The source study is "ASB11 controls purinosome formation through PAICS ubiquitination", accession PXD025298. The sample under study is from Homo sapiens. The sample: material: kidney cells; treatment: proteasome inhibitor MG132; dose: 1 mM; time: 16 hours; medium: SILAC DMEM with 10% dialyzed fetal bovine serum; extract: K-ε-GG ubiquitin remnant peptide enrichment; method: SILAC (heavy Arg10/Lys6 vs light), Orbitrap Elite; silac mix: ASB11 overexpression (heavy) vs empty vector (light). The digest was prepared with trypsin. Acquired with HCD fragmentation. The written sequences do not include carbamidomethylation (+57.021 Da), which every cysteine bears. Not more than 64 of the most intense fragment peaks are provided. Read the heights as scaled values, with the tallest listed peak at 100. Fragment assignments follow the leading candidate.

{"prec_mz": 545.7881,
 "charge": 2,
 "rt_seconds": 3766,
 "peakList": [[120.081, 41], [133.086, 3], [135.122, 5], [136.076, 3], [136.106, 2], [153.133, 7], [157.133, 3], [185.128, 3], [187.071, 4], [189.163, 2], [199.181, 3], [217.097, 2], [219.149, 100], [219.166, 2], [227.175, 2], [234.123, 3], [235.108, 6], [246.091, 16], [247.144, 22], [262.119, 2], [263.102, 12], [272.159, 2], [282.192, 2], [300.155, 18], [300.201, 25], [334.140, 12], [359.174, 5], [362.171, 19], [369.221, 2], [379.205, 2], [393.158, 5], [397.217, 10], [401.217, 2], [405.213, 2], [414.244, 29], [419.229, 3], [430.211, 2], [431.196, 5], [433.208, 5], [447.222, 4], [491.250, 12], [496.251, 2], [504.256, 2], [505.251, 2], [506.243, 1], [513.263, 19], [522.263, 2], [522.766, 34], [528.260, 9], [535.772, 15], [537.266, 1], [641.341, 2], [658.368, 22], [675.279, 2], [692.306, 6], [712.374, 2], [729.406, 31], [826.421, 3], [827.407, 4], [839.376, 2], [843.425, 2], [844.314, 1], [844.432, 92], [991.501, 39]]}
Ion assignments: {"120.081": "imm F", "135.122": "y1-H2O", "136.106": "y1-NH3", "153.133": "y1", "157.133": "AI-CO internal", "185.128": "AI internal", "187.071": "DA internal", "219.149": "a2", "234.123": "NF-CO internal", "235.108": "FD-CO internal", "246.091": "MN internal", "247.144": "b2", "262.119": "NF internal", "263.102": "FD internal", "282.192": "y2-H2O", "300.155": "DAI internal", "300.201": "y2", "334.140": "FDA internal", "359.174": "IMN internal", "362.171": "b3", "393.158": "MNF internal", "397.217": "y3-NH3", "405.213": "a4", "414.244": "y3", "430.211": "AIMN internal", "431.196": "DAIM internal", "433.208": "b4", "447.222": "FDAI internal", "496.251": "y8++", "506.243": "IMNF internal", "528.260": "y4-NH3", "641.341": "y5-NH3", "658.368": "y5", "712.374": "y6-NH3", "729.406": "y6", "826.421": "y7-H2O", "827.407": "y7-NH3", "844.432": "y7", "991.501": "y8"}
Call: VFDAIMNFK[Label:13C(6)]
Probability correct: 99%
Modified residues: a heavy SILAC label on K9
Elemental formula: C45[13C]6H77N11O13S
Calculated mass: 1089.5624 Da
Precursor error: -0.7 ppm
Cleavages seen: 7 of 8
Source protein: Elongation factor 2 (EEF2, P13639)
Location: 300-308
Protein's organism: Homo sapiens
Residues the ladder does not order: I5-M6